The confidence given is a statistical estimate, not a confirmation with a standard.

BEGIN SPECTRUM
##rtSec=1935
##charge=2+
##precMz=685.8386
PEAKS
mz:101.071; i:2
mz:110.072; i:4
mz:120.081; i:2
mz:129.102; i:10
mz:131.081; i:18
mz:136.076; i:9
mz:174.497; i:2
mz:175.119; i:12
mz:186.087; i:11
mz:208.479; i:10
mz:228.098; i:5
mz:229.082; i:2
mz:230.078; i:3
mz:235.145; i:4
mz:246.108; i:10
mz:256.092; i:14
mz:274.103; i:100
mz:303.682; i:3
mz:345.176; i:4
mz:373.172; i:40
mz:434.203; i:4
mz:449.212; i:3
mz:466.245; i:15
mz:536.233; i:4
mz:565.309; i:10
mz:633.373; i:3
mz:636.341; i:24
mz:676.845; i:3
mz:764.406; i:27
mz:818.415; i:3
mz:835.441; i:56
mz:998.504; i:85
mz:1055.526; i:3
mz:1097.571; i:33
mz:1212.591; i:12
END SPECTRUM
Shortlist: {"[Carbamidomethyl]-TDVYAQAVYQR": 0.85, "TD[Carbamidomethyl]VYAQAVYQR": 0.05}
Positional isomers that this scan does not fully resolve.
Elemental formula: C60H91N17O20
Calculated monoisotopic mass: 1369.6626 Da
Mass error: +0.0 ppm
Explained intensity: 88%
Cleavages seen: 9 of 10
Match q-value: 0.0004
Neutral mass: 1369.663 Da
Stretches of unproven order: Y9-Q10
Ions assigned (top candidate): 274.10 b2; 998.50 y8; 835.44 y7; 373.17 b3; 1097.57 y9; 764.41 y6; 636.34 y5; 131.08 a1; 466.25 y3; 256.09 b2-H2O; 175.12 y1; 1212.59 y10; 246.11 a2; 565.31 y4; 136.08 Imm-Y; 345.18 a3; 536.23 b4; 434.20 int YAQA; 449.21 y3-NH3; 818.42 y7-NH3; 101.07 Imm-Q

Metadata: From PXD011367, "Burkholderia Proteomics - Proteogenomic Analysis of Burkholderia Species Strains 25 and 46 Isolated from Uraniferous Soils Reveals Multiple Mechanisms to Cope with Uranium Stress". The biological material was derived from Burkholderia sp. H5.7(2011). The digest was prepared with trypsin. Data acquired on Q Exactive.